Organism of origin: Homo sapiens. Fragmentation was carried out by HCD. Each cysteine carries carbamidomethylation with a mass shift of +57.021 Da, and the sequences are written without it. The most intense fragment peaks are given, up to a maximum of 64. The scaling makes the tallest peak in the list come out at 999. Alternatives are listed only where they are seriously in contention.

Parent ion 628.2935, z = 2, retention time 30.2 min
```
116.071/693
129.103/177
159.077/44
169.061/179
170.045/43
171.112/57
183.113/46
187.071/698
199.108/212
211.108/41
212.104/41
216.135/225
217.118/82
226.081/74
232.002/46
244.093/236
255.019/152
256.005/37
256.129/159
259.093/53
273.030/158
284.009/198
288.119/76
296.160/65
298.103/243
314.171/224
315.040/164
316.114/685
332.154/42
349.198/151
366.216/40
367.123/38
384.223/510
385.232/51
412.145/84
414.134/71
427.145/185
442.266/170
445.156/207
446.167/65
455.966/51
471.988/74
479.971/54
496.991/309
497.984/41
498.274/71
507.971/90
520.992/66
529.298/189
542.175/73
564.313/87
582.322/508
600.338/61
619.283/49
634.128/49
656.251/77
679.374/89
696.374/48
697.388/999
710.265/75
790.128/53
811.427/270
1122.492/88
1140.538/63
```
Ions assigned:
697.388 y7+
187.071 b2+
116.071 y1+
316.114 b3+
384.223 internal-PASK
582.322 y6-H2O+
811.427 y8+
298.103 b3-H2O+
244.093 internal-EN
216.135 internal-SK
314.171 y3+
199.108 y2-H2O+
445.156 b4+
529.298 y5+
427.145 b4-H2O+
169.061 b2-H2O+
442.266 y4+
256.129 internal-PAS
349.198 y7++
679.374 y7-H2O+
217.118 y2+
656.251 b6+
288.119 a3+
710.265 b7-NH3+
226.081 internal-EN-H2O
542.175 b5-NH3+
296.160 y3-H2O+
600.338 y6+
259.093 internal-EE
619.283 parent-H2O++
159.077 a2+
212.104 internal-NP
Top hit: [Acetyl]-SGEENPASKPTP (very strong)
Molecular formula: C52H82N14O22
Error: -0.3 ppm
Bonds covered: 10 of 11
Source protein: Platelet-activating factor acetylhydrolase IB subunit alpha1 (PAFAH1B3, Q15102)
Location: 2-13
Organism: Homo sapiens
Order not fixed by the main ion series: S1-G2